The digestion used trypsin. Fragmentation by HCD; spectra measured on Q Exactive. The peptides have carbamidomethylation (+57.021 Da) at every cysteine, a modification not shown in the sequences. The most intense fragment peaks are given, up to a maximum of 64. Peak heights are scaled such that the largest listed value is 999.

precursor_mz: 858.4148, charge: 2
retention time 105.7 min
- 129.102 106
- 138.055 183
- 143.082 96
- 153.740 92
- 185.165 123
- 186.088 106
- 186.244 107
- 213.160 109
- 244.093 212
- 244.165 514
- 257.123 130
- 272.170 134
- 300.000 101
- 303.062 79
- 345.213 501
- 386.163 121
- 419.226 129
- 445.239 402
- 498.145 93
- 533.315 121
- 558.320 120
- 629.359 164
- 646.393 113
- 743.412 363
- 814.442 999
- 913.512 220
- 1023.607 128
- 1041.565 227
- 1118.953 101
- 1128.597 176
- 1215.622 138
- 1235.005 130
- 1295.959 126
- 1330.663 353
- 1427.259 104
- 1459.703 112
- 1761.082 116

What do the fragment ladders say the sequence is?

The precursor at m/z 858.4148 with charge 2+ has a neutral mass of 1714.815 Da.

The y series goes from the C-terminus, and its starting value is water plus a proton (19.018):
y2 244.165: +225.147 = a gap, perhaps K + P
y4 445.239: +201.074 = a gap, perhaps N + S
y5 558.320: +113.081 = L/I
y6 629.359: +71.039 = A
y7 743.412: +114.053 = N
y8 814.442: +71.030 = A
y9 913.512: +99.070 = V
y10 1041.565: +128.053 = Q
y11 1128.597: +87.032 = S
y12 1215.622: +87.025 = S
y13 1330.663: +115.041 = D
y14 1459.703: +129.040 = E
Subtracting the last y ion from MH+: 256.12 = maybe Q + Q

b ladder (N-terminus first), start = proton (1.007):
b2 143.082: +142.075 = maybe A + A
b3 257.123: +114.041 = N
b4 386.163: +129.040 = E

Reading, N- to C-terminus: (142.075 Da)NEDSSQVANAL(201.074 Da)(225.147 Da) (unresolved stretches are given as masses). Read L as L or I.

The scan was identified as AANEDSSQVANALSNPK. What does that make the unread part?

AA accounts for the 142.075 gap (calc. 142.074).
SN accounts for the 201.074 gap (calc. 201.075).
PK accounts for the 225.147 gap (calc. 225.148).
Its calculated mass is 1714.812 Da, and the precursor gives 1714.815.

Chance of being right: 0.99
Fragment matches: y1-H2O (129.102) | b2 (143.082) | internal-AN (186.088) | internal-NE (244.093) | y2 (244.165) | b3 (257.123) | b4 (386.163) | y4 (445.239) | y5 (558.320) | y6 (629.359) | y7 (743.412) | y8 (814.442) | y9 (913.512) | y10 (1041.565) | y11 (1128.597) | y12 (1215.622) | y13 (1330.663) | y14 (1459.703)